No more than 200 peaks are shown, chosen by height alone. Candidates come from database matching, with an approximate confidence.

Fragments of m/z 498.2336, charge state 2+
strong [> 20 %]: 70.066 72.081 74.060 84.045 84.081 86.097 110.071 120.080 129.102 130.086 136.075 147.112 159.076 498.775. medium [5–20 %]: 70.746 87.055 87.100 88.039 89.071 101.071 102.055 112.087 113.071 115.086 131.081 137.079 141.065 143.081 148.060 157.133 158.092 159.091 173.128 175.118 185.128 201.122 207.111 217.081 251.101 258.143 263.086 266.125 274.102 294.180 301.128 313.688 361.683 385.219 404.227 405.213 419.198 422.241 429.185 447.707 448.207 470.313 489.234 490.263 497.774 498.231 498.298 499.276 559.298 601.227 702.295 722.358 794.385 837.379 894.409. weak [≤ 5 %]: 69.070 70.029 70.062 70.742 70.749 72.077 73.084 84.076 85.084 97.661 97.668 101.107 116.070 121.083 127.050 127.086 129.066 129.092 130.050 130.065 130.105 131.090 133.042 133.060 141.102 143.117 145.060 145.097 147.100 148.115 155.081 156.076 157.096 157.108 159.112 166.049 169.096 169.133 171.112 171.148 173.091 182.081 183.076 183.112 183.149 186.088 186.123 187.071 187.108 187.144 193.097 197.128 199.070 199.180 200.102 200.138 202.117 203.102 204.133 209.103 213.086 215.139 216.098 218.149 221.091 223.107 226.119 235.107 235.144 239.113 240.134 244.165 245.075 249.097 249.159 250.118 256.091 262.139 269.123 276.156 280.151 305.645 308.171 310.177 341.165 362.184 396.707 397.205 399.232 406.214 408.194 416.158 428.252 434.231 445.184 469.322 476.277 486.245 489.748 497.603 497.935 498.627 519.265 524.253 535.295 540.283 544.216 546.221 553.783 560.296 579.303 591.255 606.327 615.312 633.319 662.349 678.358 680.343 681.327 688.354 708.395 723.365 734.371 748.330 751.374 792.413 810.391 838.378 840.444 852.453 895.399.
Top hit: TGDYHQFK (secure)
Modified residues: none
Theoretical neutral mass: 994.4508 Da
Neutral mass: 994.453 Da
Cleavage: one end was not made by the enzyme
Residues the ladder does not order: none
What each peak is: 147.112 (y1) | 294.180 (y2) | 422.241 (y3) | 559.298 (y4) | 280.151 (y4(2+)) | 722.358 (y5) | 361.683 (y5(2+)) | 837.379 (y6) | 419.198 (y6(2+)) | 894.409 (y7) | 447.707 (y7(2+)) | 159.076 (b2) | 274.102 (b3) | 129.102 (y1-18) | 130.086 (y1-17) | 404.227 (y3-18) | 405.213 (y3-17) | 141.065 (b2-18) | 256.091 (b3-18) | 74.060 (a1) | 131.081 (a2) | 498.231 (parent(2+)) | 416.158 (DYH internal) | 429.185 (YHQ internal) | 544.216 (DYHQ internal) | 84.045 (imm(Q-17)) | 84.081 (imm(K-17)) | 88.039 (imm(D)) | 101.071 (imm(Q)) | 101.107 (imm(K)) | 110.071 (imm(H)) | 120.080 (imm(F)) | 136.075 (imm(Y)) | 85.084 (imm(K-17)+i) | 121.083 (imm(F)+i) | 131.090 (y1-17+i) | 137.079 (imm(Y)+i) | 148.115 (y1+i) | 362.184 (y5(2+)+i) | 406.214 (y3-17+i) | 448.207 (y7(2+)+i) | 560.296 (y4+i) | 723.365 (y5+i) | 838.378 (y6+i)

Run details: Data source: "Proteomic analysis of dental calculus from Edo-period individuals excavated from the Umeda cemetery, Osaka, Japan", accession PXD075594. Experimental condition: organism: Homo sapiens; material: dental calculus (archaeological). Digestion enzyme: trypsin. How were the spectra acquired? On Q Exactive Plus, using HCD.